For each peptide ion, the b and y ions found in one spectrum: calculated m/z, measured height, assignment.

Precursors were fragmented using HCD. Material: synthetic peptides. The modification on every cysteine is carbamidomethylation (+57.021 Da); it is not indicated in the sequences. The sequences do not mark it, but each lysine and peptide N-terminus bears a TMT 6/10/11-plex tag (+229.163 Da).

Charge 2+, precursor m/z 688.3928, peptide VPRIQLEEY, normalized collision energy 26
#1 182.081,9 y1
#2 311.124,4 y2
#3 329.239,44 b1
#4 348.242,2 b4^2+
#5 412.271,7 b5^2+
#6 440.166,2 y3
#7 468.813,7 b6^2+
#8 533.335,51 b7^2+
#9 553.250,2 y4
#10 582.393,3 b3
#11 597.856,100 b8^2+
#12 681.309,1 y5
#13 695.477,2 b4
#14 823.535,3 b5
#15 936.619,3 b6
#16 1047.547,59 y8
#17 1065.662,7 b7
#18 1194.704,5 b8

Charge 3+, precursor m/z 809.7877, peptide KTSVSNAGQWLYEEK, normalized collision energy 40
#1 294.218,2 b1^2+
#2 344.742,5 b2^2+
#3 376.276,77 y1
#4 388.258,23 b3^2+
#5 437.792,26 b4^2+
#6 481.308,25 b5^2+
#7 505.318,52 y2
#8 538.329,80 b6^2+
#9 573.848,44 b7^2+
#10 587.428,23 b1
#11 602.359,65 b8^2+
#12 634.361,53 y3
#13 666.388,79 b9^2+
#14 688.476,9 b2
#15 759.427,5 b10^2+
#16 775.508,15 b3
#17 797.424,100 y4
#18 874.576,14 b4
#19 910.508,40 y5
#20 961.608,10 b5
#21 1075.651,24 b6
#22 1096.588,16 y6
#23 1146.688,12 b7
#24 1203.710,23 b8
#25 1224.646,4 y7
#26 1331.768,20 b9

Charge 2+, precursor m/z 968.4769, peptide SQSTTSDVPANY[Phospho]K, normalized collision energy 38
#1 317.202,17 b1
#2 376.276,22 y1
#3 445.261,21 b2
#4 532.293,13 b3
#5 619.305,10 y2
#6 633.341,13 b4
#7 733.348,15 y3
#8 734.388,13 b5
#9 804.385,10 y4
#10 901.438,78 y5
#11 936.447,100 b7
#12 1000.507,21 y6
#13 1035.516,36 b8
#14 1115.534,4 y7
#15 1132.568,2 b9
#16 1202.566,6 y8
#17 1203.605,5 b10
#18 1303.613,2 y9
#19 1317.648,4 b11
#20 1404.661,2 y10
#21 1491.693,2 y11

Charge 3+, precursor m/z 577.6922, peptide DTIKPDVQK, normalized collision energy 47
#1 345.197,87 b1
#2 376.276,100 y1
#3 446.245,79 b2
#4 458.797,17 b4^2+
#5 504.334,36 y2
#6 559.329,57 b3
#7 564.837,63 b6^2+
#8 603.403,68 y3
#9 693.940,7 y8^2+
#10 718.430,14 y4
#11 815.482,81 y5

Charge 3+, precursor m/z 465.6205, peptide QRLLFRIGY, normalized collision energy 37
#1 120.081,45 imm. F
#2 182.081,49 y1
#3 239.103,22 y2
#4 257.669,43 b2^2+
#5 314.211,7 b3^2+
#6 352.187,3 y3
#7 358.229,39 b1
#8 370.753,25 b4^2+
#9 444.287,29 b5^2+
#10 508.288,21 y4
#11 514.330,72 b2
#12 519.316,5 y8^2+
#13 522.337,5 b6^2+
#14 607.390,4 b8^2+
#15 655.356,100 y5
#16 768.440,79 y6
#17 881.524,43 y7
#18 887.566,8 b5

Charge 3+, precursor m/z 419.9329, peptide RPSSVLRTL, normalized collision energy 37
#1 132.102,22 y1
#2 193.639,39 b1^2+
#3 233.150,28 y2
#4 251.671,2 y4^2+
#5 285.682,8 b3^2+
#6 301.205,1 y5^2+
#7 329.198,27 b4^2+
#8 378.732,87 b5^2+
#9 386.271,12 b1
#10 389.251,58 y3
#11 435.274,68 b6^2+
#12 436.764,7 y8^2+
#13 483.324,5 b2
#14 502.335,100 y4
#15 513.325,2 b7^2+
#16 601.403,36 y5
#17 657.388,3 b4
#18 688.435,32 y6
#19 756.457,11 b5
#20 775.467,16 y7
#21 869.541,4 b6
#22 872.520,26 y8